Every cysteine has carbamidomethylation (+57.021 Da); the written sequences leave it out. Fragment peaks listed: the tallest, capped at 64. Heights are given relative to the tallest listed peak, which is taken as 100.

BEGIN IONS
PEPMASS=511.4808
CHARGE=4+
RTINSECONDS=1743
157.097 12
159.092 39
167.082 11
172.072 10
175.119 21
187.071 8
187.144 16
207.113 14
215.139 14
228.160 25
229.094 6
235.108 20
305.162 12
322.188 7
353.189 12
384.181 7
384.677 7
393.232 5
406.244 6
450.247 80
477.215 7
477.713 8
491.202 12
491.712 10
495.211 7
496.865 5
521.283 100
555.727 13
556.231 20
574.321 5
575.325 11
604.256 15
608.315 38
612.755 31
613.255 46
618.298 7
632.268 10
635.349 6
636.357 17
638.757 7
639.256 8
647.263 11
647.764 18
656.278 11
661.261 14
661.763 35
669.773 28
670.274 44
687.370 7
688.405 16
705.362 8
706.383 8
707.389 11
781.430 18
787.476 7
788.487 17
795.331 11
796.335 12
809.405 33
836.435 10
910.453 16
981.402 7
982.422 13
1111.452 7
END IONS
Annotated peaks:
- 175.119: y_1 +R
- 322.188: y_2 +F
- 450.247: y_4 +GA
- 521.283: y_5 +A
- 608.315: y_6 +S
- 705.362: y_7 +P
- 353.189: y_7 2+
- 172.072: b_2 +GN
- 495.211: b_4 +WH
- 632.268: b_5 +H
- 795.331: b_6 +Y
- 981.402: b_7 +W
- 491.202: b_7 2+
- 555.727: b_8 2+ +E
- 612.755: b_9 2+ +N
- 669.773: b_10 2+ +N
- 305.162: y_2-NH3
- 661.261: b_10-NH3 2+
- 229.094: internal NN
- 159.092: imm(W)
- 613.255: b_9 2+ M+1
- 670.274: b_10 2+ M+1
Sequence: GNWHHYWENNPSAGAFR
Assignment confidence: high, 99%
Lower-ranked matches: -
Mods: none
Monoisotopic mass: 2041.8932 Da
Precursor error: +0.4 ppm
Backbone bonds with an ion: 13 of 16
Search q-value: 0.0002
Protein: CMP-N-acetylneuraminate-beta-galactosamide-alpha-2,3-sialyltransferase 1 (ST3GAL1, F6Q8K7)
Residues: 297-313
Species: Equus caballus
Neutral mass: 2041.894 Da
Order not fixed by the main ion series: G1-N2, W3-H4, G14-A15

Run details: The analysed material came from Equus caballus. Paired proteomic comparison of seminal plasma and spermatozoa fractions obtained from the same ejaculates of adult stallions. The aim is to compare abundance-based functional specialization between the two semen compartments. The protease here was trypsin. The measurements used Q Exactive HF as the mass spectrometer and HCD for fragmentation.